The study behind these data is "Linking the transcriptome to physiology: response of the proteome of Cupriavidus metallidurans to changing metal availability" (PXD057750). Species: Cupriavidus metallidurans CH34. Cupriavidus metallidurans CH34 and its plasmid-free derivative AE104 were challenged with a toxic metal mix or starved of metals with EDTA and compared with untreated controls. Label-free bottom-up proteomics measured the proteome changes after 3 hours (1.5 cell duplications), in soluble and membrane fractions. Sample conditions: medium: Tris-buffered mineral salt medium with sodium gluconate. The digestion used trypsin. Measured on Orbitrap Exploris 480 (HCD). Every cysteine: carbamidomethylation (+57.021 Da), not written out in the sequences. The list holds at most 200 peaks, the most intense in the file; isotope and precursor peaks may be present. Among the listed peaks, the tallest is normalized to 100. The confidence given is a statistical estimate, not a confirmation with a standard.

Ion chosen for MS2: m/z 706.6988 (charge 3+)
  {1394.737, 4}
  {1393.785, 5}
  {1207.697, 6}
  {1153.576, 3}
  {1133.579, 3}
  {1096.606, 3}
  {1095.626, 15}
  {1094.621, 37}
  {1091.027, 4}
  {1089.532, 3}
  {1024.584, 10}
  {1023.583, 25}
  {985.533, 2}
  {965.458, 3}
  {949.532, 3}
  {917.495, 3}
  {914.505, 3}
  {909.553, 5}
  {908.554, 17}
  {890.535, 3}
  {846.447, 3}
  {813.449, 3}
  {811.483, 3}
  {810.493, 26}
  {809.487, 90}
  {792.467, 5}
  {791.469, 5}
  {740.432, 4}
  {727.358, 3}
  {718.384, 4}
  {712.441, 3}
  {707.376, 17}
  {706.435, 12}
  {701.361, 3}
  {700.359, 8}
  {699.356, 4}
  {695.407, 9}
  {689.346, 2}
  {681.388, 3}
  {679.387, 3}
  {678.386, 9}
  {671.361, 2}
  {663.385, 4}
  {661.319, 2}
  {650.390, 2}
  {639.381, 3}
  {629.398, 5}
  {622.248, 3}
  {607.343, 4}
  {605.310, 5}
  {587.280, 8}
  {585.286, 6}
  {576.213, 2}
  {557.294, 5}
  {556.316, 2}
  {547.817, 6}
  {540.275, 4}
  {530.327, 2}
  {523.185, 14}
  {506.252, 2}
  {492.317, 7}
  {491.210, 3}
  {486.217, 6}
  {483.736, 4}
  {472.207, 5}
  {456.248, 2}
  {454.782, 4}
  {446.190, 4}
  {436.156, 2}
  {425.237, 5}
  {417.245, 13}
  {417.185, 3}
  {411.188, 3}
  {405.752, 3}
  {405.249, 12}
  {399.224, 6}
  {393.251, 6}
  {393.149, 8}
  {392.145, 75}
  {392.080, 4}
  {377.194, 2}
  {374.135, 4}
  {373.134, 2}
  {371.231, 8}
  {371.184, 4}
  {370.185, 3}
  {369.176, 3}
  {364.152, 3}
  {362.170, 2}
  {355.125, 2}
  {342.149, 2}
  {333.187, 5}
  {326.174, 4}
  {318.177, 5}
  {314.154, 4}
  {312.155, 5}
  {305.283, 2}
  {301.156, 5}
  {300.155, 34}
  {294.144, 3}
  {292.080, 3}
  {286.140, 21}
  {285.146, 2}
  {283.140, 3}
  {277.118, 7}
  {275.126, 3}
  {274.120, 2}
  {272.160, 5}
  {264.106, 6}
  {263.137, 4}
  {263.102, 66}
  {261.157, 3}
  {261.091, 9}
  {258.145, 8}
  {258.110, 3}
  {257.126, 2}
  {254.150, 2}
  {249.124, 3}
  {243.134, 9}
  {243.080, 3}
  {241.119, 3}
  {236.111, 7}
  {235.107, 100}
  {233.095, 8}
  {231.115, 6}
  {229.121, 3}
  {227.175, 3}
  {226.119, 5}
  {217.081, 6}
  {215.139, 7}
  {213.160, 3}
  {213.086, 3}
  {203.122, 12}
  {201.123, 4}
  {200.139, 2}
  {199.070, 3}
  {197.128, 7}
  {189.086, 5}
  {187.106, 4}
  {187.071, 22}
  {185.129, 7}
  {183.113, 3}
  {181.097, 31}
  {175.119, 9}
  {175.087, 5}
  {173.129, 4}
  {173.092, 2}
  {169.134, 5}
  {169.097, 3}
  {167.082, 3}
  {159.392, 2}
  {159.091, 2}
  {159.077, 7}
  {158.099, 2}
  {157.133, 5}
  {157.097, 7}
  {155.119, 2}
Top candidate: RDVTDILTATDAQLVEAMR
Confidence in the match: very likely, 90%
Matched intensity: 5%; Bond coverage: 11 of 18; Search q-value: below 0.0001; Source protein: Threonine dehydratase (tdcB, Q1LDT9); Protein positions: 251-269; Protein's organism: Cupriavidus metallidurans
Peak annotations:
- y1 +R, 175.12
- y3 +AM, 377.19
- y5 +VE, 605.31
- y6 +L, 718.38
- y7 +Q, 846.45
- y8 +A, 917.50
- y10 +TD, 1133.58
- b5, 587.28
- b5 2+, 294.14
- b6 +I, 700.36
- b7 +L, 813.45
- b8 +T, 914.51
- b9 +A, 985.53
- b6 iso1, 701.36